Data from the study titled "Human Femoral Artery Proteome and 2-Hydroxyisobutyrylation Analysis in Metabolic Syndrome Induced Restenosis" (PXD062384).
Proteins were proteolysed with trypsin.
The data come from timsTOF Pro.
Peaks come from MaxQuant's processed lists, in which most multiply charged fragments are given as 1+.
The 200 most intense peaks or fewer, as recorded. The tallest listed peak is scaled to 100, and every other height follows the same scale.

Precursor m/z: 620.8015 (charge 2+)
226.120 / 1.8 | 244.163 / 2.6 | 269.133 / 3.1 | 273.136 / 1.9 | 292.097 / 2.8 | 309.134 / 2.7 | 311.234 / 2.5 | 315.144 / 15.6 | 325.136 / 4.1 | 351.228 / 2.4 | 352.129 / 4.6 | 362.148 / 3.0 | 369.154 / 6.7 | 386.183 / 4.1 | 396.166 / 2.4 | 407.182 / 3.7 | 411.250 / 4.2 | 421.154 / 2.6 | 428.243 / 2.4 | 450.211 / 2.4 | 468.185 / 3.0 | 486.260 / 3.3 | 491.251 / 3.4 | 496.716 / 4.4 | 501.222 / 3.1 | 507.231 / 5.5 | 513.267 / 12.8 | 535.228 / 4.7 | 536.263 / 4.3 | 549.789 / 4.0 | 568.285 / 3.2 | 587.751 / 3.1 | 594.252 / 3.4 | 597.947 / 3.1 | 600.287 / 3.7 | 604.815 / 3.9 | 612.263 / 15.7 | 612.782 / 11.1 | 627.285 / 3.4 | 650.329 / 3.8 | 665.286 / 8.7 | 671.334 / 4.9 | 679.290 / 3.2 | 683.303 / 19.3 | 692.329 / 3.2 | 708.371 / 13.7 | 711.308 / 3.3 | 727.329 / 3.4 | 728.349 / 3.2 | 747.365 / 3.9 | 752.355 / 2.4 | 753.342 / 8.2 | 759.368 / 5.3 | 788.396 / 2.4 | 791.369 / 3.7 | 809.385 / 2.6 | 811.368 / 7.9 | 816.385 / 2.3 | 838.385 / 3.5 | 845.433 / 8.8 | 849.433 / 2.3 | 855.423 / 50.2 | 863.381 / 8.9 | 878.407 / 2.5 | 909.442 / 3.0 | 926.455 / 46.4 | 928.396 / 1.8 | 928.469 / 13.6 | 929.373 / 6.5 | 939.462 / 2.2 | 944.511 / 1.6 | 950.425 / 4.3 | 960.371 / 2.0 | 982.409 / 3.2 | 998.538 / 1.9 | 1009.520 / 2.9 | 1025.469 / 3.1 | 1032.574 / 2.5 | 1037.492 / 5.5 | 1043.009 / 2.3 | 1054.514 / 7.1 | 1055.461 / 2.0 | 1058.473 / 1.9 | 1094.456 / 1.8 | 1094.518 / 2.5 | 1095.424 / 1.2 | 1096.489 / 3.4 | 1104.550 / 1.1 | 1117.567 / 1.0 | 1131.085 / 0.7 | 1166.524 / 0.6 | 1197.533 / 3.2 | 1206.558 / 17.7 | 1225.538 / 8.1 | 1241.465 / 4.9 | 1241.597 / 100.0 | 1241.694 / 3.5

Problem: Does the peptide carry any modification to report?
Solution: No modification to report.

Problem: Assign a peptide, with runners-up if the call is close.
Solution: WQAPSGTPGDPK
Estimated confidence: confident

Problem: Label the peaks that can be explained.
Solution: 244.163 [y2], 315.144 [b2], 369.154 [b3-NH3], 386.183 [b3], 513.267 [y5], 627.285 [b6], 671.334 [y7], 711.308 [b7-NH3], 728.349 [b7], 838.385 [y9-NH3], 855.423 [y9], 909.442 [y10-NH3], 926.455 [y10], 1037.492 [y11-NH3], 1054.514 [y11]

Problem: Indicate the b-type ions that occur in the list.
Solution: b2, b3, b6 and b7.

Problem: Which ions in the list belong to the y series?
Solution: y2, y5, y7, y9, y10 and y11.